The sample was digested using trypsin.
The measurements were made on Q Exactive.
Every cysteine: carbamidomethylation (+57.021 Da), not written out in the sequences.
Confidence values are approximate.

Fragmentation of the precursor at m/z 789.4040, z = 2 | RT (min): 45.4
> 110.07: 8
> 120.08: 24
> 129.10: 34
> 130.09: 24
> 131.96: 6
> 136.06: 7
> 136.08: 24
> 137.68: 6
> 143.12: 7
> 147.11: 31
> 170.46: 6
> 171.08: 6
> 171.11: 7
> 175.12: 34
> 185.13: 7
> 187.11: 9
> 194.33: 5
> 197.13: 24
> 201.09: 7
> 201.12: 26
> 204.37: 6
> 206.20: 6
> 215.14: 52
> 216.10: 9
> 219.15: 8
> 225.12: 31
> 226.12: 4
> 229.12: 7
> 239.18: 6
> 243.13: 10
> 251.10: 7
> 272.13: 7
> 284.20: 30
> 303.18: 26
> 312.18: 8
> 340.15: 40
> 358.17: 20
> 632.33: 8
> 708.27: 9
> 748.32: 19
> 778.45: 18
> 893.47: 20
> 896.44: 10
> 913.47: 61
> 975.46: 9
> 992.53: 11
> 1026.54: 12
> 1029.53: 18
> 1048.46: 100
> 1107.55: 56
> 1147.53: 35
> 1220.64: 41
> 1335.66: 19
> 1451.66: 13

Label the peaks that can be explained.
147.11 y1 +K, 778.45 y6, 893.47 y7 +D, 992.53 y8 +V, 1107.55 y9 +D, 1220.64 y10 +I, 1335.66 y11 +D, 243.13 b2 +EL, 358.17 b3 +D, 129.10 y1-H2O, 130.09 y1-NH3, 632.33 y5-H2O, 225.12 b2-H2O, 340.15 b3-H2O, 215.14 a2, 120.08 Imm-F

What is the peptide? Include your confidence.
{"ELDIDVDKEQFVK": "high"}

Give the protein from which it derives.
Microtubule-associated protein futsch (LOC725131, A0A7M7SP15), residues 2153 to 2165.

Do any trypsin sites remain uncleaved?
The number of missed sites is 1: after K8.